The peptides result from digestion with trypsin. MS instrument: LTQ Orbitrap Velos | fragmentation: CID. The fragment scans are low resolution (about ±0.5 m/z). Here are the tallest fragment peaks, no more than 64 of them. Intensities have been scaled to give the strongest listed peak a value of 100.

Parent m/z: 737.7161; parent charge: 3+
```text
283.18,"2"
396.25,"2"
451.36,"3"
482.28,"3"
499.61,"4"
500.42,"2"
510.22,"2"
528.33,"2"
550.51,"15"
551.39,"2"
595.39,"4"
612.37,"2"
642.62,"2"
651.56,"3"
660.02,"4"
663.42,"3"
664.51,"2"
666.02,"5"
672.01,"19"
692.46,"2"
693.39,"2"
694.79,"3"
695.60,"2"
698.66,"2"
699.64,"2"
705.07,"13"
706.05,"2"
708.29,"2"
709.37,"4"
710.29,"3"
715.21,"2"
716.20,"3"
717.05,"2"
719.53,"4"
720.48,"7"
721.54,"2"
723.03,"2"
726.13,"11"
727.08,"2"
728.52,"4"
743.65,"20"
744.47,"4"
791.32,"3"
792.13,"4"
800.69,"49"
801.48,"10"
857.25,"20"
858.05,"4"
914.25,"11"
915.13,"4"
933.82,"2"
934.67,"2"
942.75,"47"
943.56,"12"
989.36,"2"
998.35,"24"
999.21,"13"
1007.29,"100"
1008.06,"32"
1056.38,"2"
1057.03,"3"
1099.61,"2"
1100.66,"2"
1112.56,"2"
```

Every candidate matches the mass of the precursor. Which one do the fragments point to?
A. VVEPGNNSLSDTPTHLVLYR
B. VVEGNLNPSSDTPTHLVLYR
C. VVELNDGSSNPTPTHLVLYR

B: VVEGNLNPSSDTPTHLVLYR.

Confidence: 99%
Ion assignments: b5-NH3+ at 482.28, y4+ or y9++ at 550.51, b6+ at 612.37, y11++ at 651.56, y5+ at 663.42, y18+++ at 672.01, y12++ at 694.79, y19+++ at 705.07, b7-NH3+ at 709.37, b7-NH3+ isotope at 710.29, b7+ at 726.13, b7+ isotope at 727.08, y13++ at 743.65, y14++ or y6+ at 800.69, y15++ at 857.25, y16++ at 914.25, y17++ at 942.75, y18++ at 1007.29, y9+ at 1099.61, y9+ isotope at 1100.66, b11+ at 1112.56